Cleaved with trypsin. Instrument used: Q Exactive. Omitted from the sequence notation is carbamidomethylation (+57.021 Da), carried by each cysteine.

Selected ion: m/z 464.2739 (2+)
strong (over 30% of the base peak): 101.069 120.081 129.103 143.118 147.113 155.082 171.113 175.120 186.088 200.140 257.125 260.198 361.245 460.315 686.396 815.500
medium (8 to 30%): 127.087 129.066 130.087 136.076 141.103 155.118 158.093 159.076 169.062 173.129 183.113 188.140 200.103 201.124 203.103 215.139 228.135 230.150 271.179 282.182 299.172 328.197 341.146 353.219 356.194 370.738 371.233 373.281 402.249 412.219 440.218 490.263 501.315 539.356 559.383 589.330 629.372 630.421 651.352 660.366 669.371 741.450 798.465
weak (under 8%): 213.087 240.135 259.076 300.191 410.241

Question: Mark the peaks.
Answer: 175.120 y1 +R | 402.249 y3 +NI | 501.315 y4 +V | 629.372 y5 +Q | 686.396 y6 +G | 129.066 b2 +AG | 299.172 b4 +IG | 158.093 y1-17 | 271.179 y2-17 | 669.371 y6-17 | 101.069 a2

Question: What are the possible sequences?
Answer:
1. AGIGQVNIR - 0.99
Probably mixed in: IGQAVVTIK, 2+, precursor 464.80. Ions: 147.113 y1 | 171.113 b2 | 260.198 y2 | 361.245 y3 | 460.315 y4 | 559.383 y5 | 630.421 y6 | 815.500 y8